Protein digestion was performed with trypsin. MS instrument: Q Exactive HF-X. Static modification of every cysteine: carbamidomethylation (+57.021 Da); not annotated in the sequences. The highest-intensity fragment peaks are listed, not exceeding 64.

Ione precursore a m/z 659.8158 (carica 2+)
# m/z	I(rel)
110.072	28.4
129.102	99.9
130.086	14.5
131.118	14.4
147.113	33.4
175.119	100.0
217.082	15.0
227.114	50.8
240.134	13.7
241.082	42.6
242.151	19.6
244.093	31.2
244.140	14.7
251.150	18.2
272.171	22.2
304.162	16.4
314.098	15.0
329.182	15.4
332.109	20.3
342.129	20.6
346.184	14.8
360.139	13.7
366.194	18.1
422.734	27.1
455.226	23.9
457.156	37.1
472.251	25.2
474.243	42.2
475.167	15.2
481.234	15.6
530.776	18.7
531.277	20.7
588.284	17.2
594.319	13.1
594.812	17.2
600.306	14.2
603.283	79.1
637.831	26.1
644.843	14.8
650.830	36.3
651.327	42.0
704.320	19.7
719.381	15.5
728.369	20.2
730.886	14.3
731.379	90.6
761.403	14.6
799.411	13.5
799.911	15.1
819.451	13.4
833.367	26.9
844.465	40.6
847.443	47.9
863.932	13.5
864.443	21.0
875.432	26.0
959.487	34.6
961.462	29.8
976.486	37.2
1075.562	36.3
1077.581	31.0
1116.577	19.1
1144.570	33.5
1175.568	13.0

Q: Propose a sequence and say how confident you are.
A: [Acetyl]-TDTDLKEQGNR
Certainty: almost certain

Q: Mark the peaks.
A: y1 +R at 175.119, y3 +GN at 346.184, y4 +Q at 474.243, y5 +E at 603.283, y6 +K at 731.379, y6(2+) at 366.194, y7 +L at 844.465, y7(2+) at 422.734, y8 +D at 959.487, y9(2+) +T at 530.776, y10 +D at 1175.568, y10(2+) at 588.284, b3 +[Acetyl]-TDT at 360.139, b4 +D at 475.167, b2-18 at 241.082, b3-18 at 342.129, b4-18 at 457.156, internal DTD-18 at 314.098, internal DTD at 332.109, y9(2+) isotope at 531.277
Further peaks fit a co-eluting peptide: DAGIKEAEAEER, 2+, precursor 659.32. Ions: b3 at 244.093, y2 at 304.162, y6 at 704.320, y7 at 833.367, y8 at 961.462